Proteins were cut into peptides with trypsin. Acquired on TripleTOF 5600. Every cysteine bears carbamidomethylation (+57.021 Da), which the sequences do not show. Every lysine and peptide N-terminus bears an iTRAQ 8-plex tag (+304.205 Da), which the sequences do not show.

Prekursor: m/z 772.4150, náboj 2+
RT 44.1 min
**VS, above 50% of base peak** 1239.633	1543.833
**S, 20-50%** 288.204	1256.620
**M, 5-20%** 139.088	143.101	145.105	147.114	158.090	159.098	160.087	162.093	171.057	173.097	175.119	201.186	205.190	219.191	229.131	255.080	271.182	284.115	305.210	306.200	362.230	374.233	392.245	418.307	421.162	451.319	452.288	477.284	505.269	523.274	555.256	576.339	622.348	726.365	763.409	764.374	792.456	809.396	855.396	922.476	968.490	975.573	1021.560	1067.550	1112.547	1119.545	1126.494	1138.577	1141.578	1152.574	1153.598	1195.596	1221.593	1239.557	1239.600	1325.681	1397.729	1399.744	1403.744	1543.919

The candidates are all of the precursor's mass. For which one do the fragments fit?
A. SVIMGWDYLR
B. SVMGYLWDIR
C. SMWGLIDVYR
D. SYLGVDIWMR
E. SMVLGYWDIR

Answer: E, SMVLGYWDIR. Series b and y, matched ions: 7 for A, 7 for B, 4 for C, 3 for D and 10 for E.

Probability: 99%
Peak annotations:
158.09,y1-NH3
175.12,y1
288.20,y2
305.21,intact tag
392.25,b1
505.27,b2-H2O
622.35,b3
763.41,precursor-H2O 2+
792.46,b5
809.40,y6
922.48,y7
1021.56,y8
1152.57,y9
1256.62,b8